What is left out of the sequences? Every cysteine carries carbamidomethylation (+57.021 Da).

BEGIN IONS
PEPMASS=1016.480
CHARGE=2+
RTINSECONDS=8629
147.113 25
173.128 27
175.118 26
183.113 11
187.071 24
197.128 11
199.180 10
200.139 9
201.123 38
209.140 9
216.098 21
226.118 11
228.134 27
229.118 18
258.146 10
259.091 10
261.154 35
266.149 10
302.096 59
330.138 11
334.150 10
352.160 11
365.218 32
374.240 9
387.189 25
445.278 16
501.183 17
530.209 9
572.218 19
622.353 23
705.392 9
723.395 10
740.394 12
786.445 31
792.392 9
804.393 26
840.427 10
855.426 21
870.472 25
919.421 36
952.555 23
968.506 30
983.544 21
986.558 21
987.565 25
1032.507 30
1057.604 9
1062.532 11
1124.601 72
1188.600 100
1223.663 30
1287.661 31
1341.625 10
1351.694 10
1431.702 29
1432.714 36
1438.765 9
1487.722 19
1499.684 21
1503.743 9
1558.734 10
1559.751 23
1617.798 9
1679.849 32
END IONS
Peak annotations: 147.113: y1 +K | 804.393: y6 | 919.421: y7 +D | 1032.507: y8 +I | 1188.600: y10 +GV | 1287.661: y11 +V | 187.071: b2 +GE | 302.096: b3 +D | 530.209: b5 +LD | 740.394: y6-CH4SO | 855.426: y7-CH4SO | 968.506: y8-CH4SO | 1124.601: y10-CH4SO | 1223.663: y11-CH4SO
Candidate: GEDLDSQVGVIDFSM(+15.99)YLK (0.99)
Modified residues: oxidation on M15
Chemical formula: C89H138N20O32S
Calculated monoisotopic mass: 2030.9507 Da
Intensity explained: 37%
Order not fixed by the main ion series: G1-E2, L4-D5, S6-Q7, G9-V10, F13-L17

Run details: Taxonomy: Mus musculus. Sample details: material: whole brain; genotype: microglia-specific Grb2 knockout (Cx3cr1-Cre Grb2 fl/fl); health: hydrocephalus. The proteins were cleaved with trypsin. These are HCD spectra acquired on Q Exactive Plus.